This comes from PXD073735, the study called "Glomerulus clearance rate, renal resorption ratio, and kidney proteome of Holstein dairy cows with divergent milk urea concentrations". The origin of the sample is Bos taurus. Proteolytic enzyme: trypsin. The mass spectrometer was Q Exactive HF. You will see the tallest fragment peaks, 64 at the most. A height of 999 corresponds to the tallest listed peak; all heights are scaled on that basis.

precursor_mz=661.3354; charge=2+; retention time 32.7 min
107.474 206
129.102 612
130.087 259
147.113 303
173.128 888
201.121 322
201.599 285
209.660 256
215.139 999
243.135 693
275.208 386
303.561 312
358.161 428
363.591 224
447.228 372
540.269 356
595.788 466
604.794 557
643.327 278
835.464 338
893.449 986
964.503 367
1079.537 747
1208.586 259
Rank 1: LEDEGEQFVKK
Confidence: near certain, 99%
Lower-ranked matches: none
Monoisotopic mass: 1320.6561 Da | Intensity explained: 62% | Bond coverage: 6 of 10 | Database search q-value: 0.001 | Protein's organism: Bos taurus | Order not fixed by the main ion series: G5-V9
Peak labels:
147.113	y1
275.208	y2
835.464	y7
964.503	y8
1079.537	y9
540.269	y9++
1208.586	y10
604.794	y10++
243.135	b2
358.161	b3
129.102	y1-H2O
130.087	y1-NH3
595.788	y10-H2O++
215.139	a2